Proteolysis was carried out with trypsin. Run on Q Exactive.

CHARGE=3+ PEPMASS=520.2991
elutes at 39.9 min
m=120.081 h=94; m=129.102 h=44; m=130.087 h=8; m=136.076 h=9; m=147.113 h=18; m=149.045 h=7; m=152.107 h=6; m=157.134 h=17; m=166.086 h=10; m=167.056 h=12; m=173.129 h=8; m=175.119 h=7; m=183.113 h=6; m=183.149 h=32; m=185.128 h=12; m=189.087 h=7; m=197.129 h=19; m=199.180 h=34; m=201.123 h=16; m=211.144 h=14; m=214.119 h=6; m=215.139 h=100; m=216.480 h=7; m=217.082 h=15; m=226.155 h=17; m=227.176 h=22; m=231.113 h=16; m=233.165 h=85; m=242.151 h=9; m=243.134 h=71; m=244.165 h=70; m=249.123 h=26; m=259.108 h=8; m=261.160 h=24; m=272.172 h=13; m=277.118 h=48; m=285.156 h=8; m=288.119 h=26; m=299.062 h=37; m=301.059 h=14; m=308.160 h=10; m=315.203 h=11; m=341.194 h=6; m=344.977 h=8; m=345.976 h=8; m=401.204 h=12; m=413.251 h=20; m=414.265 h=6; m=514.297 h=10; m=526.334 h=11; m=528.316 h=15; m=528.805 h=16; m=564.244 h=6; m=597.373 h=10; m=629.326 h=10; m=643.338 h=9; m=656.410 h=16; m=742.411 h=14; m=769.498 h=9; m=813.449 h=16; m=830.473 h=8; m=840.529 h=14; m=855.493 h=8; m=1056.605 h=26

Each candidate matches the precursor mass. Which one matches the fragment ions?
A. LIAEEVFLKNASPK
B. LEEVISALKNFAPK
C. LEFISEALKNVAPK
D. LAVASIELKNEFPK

The answer is C, LEFISEALKNVAPK.

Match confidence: 99%
Peak identities:
  147.113 y1
  244.165 y2
  315.203 y3
  528.316 y5
  656.410 y6
  769.498 y7
  840.529 y8
  1056.605 y10
  528.805 y10²⁺
  243.134 b2
  129.102 y1-H2O
  130.087 y1-NH3
  226.155 y2-H2O
  215.139 a2
  514.297 precursor-H2O³⁺
  285.156 NVA internal
  288.119 SEA internal
  401.204 ISEA internal
  413.251 KNVA internal
  120.081 Imm-F